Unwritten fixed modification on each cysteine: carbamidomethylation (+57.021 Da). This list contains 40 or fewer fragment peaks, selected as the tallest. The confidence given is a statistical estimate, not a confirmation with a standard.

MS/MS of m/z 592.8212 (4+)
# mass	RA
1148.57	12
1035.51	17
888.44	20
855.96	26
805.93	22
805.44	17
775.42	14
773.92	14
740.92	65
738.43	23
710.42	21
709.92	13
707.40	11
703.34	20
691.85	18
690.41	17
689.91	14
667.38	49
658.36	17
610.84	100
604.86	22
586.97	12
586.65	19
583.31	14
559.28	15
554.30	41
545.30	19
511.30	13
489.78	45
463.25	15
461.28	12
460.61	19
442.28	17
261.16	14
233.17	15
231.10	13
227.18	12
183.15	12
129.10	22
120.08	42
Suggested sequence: AAKNSSVTEFILEGLTHQPGLR
Match confidence: 0.90
Also possible: none
PTMs: none | Formula: C104H170N30O33 | Calculated mass: 2367.2547 Da | Error: +0.4 ppm | Backbone bonds with an ion: 10 of 21 | Stretches of unproven order: A1-S6, G14-T16, H17-Q18, P19-R22
Matched peaks: y11++ 610.84, y13++ 740.92, y12++ 667.38, y9++ 489.78, imm. F 120.08, y10++ 554.30, y15++ 855.96, y14++ iso1 805.93, b9+ 888.44, y10-H2O++ 545.30, y14++ 805.44, b7+ 658.36, y4+ 442.28, b10+ 1035.51, b6+ 559.28, internal FI-CO 233.17, internal FI 261.16, internal TE 231.10, internal IL 227.18, y6+ 707.40

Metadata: The data were collected using HCD fragmentation. Material: synthetic peptides.